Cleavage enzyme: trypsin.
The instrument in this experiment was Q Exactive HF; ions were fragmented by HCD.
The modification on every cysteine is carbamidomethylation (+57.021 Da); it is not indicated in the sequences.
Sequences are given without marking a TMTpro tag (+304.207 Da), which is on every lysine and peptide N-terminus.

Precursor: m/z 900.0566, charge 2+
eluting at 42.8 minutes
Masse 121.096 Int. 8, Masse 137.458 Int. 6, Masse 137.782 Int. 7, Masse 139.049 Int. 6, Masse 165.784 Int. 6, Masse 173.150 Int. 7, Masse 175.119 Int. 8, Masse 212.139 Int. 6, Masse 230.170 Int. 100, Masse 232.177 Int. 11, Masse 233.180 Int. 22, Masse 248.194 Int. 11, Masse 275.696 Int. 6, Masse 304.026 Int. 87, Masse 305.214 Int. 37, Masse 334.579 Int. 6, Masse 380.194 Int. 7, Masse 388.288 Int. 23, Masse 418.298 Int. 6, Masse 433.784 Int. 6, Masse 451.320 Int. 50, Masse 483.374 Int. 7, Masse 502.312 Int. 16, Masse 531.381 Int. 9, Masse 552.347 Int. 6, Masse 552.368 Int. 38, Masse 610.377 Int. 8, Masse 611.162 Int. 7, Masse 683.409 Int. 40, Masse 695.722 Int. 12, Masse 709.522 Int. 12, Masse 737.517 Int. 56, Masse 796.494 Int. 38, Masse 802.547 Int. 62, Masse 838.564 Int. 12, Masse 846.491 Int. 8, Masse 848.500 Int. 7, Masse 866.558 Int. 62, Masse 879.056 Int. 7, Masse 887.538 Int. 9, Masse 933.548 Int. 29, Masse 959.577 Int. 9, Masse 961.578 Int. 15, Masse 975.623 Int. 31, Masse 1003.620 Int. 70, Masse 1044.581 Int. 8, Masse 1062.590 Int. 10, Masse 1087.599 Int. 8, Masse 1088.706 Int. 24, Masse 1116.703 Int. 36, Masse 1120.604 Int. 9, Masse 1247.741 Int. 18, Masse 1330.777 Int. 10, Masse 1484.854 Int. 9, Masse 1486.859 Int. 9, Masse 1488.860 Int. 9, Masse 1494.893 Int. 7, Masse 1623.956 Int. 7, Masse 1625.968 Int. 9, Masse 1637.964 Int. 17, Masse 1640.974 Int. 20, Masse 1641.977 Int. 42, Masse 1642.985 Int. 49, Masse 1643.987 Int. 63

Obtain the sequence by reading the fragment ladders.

For the precursor at m/z 900.0566 in charge state 2+, the neutral mass is 1798.099 Da.

We read the y series from the C-terminus, starting from water plus a proton (19.018):
y1 451.320: +432.302 = K(+304.21)
y2 552.368: +101.048 = T
y3 683.409: +131.041 = M
y4 796.494: +113.085 = L/I
y5 933.548: +137.054 = H
y6 1062.590: +129.042 = E
Mass difference, last y ion to MH+: 736.52 = K(+304.21) with the terminal +304.21

In the b series, reading runs from the N-terminus and begins at a proton (1.007):
b1 737.517: +736.510 = K(+304.21) with the terminal +304.21
b2 866.558: +129.041 = E
b3 1003.620: +137.062 = H
b4 1116.703: +113.083 = L/I
b5 1247.741: +131.038 = M
Step from the final b ion to the whole peptide (MH+ - H2O): 533.35 = a gap that could be K(+304.21) + T

Match = KEHLMTK, mass (calc.) = 1798.096 Da. The steps do not tell L from I, so the letters chosen there are not shown by the ladders.

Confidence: 0.99
Ion assignments: b3 at 1003.62, b2 at 866.56, b1 at 737.52, y1 at 451.32, y3 at 683.41, y2 at 552.37, y4 at 796.49, intact tag at 305.21, b4 at 1116.70, a3 at 975.62, y5 at 933.55, a4 at 1088.71, b5 at 1247.74, a2 at 838.56, a1 at 709.52, b6-18 at 1330.78, y6 at 1062.59, y6-18 at 1044.58, internal EHL at 380.19